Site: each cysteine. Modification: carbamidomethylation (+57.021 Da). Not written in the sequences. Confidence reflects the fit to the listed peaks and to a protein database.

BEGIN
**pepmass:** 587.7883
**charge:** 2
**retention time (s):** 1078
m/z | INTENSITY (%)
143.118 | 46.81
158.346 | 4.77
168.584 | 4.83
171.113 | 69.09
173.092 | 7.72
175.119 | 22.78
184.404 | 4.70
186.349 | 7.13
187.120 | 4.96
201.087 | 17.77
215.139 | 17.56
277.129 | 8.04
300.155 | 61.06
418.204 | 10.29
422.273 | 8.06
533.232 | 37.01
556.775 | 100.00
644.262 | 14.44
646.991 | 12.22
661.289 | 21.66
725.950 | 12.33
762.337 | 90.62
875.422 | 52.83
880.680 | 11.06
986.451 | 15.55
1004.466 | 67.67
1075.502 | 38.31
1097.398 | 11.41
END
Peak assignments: 762.337 = y6; 171.113 = b2; 1004.466 = y8; 300.155 = b3; 875.422 = y7; 143.118 = a2; 1075.502 = y9; 533.232 = y4; 175.119 = y1; 661.289 = y5; 201.087 = internal AQ[Deamidated]; 215.139 = internal LT; 986.451 = y8-H2O; 644.262 = y5-NH3; 418.204 = y3; 173.092 = internal AQ[Deamidated]-CO
Leading candidate: VAQ[Deamidated]LTQDNER, probability 99%
Modifications: deamidation on Q3; Molecular formula: C47H79N15O20; Precursor error: -0.5 ppm; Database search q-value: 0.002; Observed mass: 1173.562 Da; Order not fixed by the main ion series: N8-E9

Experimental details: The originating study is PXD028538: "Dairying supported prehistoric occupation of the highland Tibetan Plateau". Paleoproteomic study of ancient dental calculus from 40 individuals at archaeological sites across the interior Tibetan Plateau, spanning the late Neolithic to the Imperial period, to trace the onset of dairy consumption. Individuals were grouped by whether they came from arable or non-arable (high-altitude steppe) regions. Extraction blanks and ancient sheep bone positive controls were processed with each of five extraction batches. Sample details: extract: SP3 protein extraction, tryptic peptides. The protein sample was treated with trypsin for digestion. The spectra were recorded on Q Exactive.